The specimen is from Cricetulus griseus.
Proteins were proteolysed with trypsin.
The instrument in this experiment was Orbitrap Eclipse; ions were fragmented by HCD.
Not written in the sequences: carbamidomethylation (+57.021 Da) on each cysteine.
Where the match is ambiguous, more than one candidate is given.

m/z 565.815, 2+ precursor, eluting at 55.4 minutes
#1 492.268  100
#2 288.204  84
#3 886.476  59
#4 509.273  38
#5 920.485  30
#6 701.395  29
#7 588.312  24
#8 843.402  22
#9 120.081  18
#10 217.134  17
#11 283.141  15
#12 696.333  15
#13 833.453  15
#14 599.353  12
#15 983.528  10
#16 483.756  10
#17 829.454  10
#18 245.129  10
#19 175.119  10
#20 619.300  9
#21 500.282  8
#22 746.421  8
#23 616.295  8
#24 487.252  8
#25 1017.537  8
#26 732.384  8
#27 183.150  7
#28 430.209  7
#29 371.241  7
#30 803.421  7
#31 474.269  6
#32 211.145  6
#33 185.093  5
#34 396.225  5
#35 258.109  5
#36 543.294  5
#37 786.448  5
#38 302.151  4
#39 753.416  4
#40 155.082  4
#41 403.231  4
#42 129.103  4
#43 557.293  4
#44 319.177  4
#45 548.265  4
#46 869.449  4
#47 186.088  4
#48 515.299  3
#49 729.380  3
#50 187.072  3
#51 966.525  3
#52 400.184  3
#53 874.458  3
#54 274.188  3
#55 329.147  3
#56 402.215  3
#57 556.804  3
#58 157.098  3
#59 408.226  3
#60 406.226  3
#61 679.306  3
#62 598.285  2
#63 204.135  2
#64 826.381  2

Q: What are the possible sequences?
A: LPSSFVEPVR
ID confidence: 99%
Competing matches: none

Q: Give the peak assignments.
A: y_9++ at 509.273, y_8 at 920.485, immonium F at 120.081, y_7 at 833.453, y_5 at 599.353, y_1 at 175.119, y_4 at 500.282, y_6 at 746.421, y_9 at 1017.537, a_2 at 183.150, y_3 at 371.241, b_2 at 211.145, y_2 at 274.188, y_7-H2O++ at 408.226
Probably mixed in: FPGQLNADLR [z=2] - b_2 at 245.129, y_2 at 288.204, b_3 at 302.151, y_3 at 403.231, b_4 at 430.209, y_4 at 474.269, b_5 at 543.294, y_5 at 588.312, y_6 at 701.395, y_7 at 829.454, b_8 at 843.402, y_8 at 886.476, y_9 at 983.528